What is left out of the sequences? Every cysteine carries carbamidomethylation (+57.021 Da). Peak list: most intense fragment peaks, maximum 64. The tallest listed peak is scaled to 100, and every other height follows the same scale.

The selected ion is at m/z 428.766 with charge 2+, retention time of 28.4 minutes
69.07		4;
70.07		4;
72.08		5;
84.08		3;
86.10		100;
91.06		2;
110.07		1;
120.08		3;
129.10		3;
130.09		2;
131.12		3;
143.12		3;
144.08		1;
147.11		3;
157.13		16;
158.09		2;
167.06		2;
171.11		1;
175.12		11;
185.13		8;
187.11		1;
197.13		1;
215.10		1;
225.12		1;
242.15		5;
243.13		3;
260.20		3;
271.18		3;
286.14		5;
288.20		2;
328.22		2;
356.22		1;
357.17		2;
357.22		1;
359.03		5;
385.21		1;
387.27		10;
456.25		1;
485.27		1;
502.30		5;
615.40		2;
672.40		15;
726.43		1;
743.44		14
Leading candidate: IAGLDVLR - 99%
Explained intensity: 79%
Cleavages seen: 7 of 7
Species: Plasmodium falciparum
Peaks accounted for: 86.10 [imm(L/I)], 157.13 [a2], 672.40 [y6], 743.44 [y7], 175.12 [y1], 387.27 [y3], 185.13 [b2], 242.15 [b3], 286.14 [int GLD], 72.08 [imm(V)], 502.30 [y4], 271.18 [y2-NH3], 143.12 [int GL-CO], 158.09 [y1-NH3], 288.20 [y2], 215.10 [int DV], 171.11 [int GL], 385.21 [int GLDV], 187.11 [int DV-CO], 485.27 [y4-NH3]

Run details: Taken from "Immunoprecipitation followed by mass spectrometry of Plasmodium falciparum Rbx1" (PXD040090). Organism of origin: Plasmodium falciparum 3D7. Interaction partners of the Plasmodium falciparum RING-box protein Rbx1 were identified by Myc-Trap immunoprecipitation from parasites episomally expressing myc-tagged PfRbx1. Wild type D10 parasites processed the same way served as the control, with three experiments each. Experimental condition: genotype: episomal PfRbx1-myc expression; treatment: Myc-Trap immunoprecipitation; extract: anti-Myc immunoprecipitate eluate. Peptides were produced with trypsin as the protease. The fragmentation method was HCD, and the measurements were made on Q Exactive HF.